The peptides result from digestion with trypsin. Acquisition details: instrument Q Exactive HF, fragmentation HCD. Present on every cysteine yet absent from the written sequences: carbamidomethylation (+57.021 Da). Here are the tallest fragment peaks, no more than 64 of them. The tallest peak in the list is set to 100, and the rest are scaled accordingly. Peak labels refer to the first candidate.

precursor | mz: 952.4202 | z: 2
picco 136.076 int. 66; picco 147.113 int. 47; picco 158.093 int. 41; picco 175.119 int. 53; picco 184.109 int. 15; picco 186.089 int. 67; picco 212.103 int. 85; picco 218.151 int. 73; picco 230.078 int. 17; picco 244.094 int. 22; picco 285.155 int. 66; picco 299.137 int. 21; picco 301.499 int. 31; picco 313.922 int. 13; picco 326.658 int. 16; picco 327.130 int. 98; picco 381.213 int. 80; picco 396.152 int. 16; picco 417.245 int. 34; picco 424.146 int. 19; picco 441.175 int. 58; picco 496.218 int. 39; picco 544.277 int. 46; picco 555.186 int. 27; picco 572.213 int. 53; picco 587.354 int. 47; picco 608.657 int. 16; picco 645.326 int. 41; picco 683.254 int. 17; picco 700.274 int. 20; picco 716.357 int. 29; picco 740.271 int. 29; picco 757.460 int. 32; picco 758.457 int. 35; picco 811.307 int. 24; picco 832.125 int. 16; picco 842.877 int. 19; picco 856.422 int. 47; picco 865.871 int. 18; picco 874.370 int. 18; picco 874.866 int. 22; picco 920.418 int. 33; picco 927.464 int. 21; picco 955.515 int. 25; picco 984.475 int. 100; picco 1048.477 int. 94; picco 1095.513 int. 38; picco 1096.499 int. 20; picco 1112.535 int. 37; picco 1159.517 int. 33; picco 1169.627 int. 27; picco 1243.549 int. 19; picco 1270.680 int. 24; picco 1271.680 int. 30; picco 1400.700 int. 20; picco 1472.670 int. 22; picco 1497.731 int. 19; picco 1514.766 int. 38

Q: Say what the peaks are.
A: y(1) +K (147.11); y(2) +A (218.15); y(3) +Y (381.21); y(4) +Y (544.28); y(5) +T (645.33); y(6) +A (716.36); y(8) +GM(ox) (920.42); y(10) +GA (1048.48); y(16)(2+) (874.37); y(8)-CH4SO (856.42); y(10)-CH4SO (984.48); y(11)-CH4SO (1112.54); y(11)-NH3 (1159.52); int GAG (186.09); int PND (327.13); int PNDN (441.18); int PNDNM (572.21); int PNDNMQ (700.27); Imm-Y (136.08); y(16)(2+) isotope (874.87)

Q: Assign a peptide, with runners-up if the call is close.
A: GVPNDNMQGAGM(ox)ATYYAK (near certain, 99%)

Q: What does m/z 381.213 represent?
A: m/z 381.213 = y(3); the last 3 residues (YAK), charge 1+.

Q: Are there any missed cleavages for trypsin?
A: No missed sites.

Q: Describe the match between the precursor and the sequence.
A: The mass error is +1.0 ppm, as the calculated m/z is 952.4193.